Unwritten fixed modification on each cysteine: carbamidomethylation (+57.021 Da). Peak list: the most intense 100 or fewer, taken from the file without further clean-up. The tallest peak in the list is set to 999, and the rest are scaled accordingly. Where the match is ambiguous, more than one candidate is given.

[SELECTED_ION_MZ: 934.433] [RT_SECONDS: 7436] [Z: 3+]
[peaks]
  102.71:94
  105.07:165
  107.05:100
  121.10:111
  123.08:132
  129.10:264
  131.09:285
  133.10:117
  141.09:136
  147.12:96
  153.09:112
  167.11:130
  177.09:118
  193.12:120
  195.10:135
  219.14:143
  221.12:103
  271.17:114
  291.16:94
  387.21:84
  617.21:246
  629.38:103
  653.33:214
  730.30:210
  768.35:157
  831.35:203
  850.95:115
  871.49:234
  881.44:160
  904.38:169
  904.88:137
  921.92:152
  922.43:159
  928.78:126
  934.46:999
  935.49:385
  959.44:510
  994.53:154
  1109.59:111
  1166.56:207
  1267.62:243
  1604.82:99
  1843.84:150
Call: [Formyl]-RDDSDLTKPFSDETGDIIDSEVYR, less likely
Observed mass: 2800.277 Da
Labelled peaks: 617.21 b5+, 730.30 b6+, 768.35 y6+, 831.35 b7+, 881.44 y7+, 904.38 b16++, 904.88 b16++ isotope, 921.92 y16++, 959.44 b8+, 994.53 y8+, 1166.56 y10+, 1267.62 y11+

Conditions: The sample was prepared from Saccharomyces cerevisiae. Mitochondria solubilised in digitonin for blue-native PAGE slices, or in Laemmli buffer for SDS-PAGE sections; in-gel tryptic digestion; nano-LC C18 reversed phase; Orbitrap Exploris 480, positive mode, data-dependent HCD MS/MS, label-free. Sample conditions: material: mitochondria. The proteins were cleaved with trypsin. MS/MS acquired on Orbitrap Exploris 480.